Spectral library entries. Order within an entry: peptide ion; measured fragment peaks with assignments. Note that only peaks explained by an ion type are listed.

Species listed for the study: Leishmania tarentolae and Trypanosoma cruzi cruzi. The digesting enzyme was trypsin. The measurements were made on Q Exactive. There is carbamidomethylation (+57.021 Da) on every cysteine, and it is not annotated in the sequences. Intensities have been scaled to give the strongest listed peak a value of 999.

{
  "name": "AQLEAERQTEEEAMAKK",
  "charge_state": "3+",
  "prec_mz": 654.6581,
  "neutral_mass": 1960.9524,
  "peak_list": [[147.113,125,"y1"],[172.108,70,"a2"],[183.077,510,"b2-NH3"],[200.103,999,"b2"],[200.140,104,"internal AK"],[215.139,32,"internal LE-CO"],[242.151,35,"internal QL"],[243.134,75,"internal LE"],[275.207,141,"y2"],[313.186,98,"b3"],[346.245,65,"y3"],[477.286,57,"y4"],[548.321,64,"y5"],[677.367,72,"y6"],[752.365,27,"y13-NH3^2"],[760.872,51,"y13^2"],[806.410,35,"y7"],[825.391,78,"y14^2"],[881.932,197,"y15^2"],[937.452,38,"y16-NH3^2"]]
}
Chance of being right: 0.99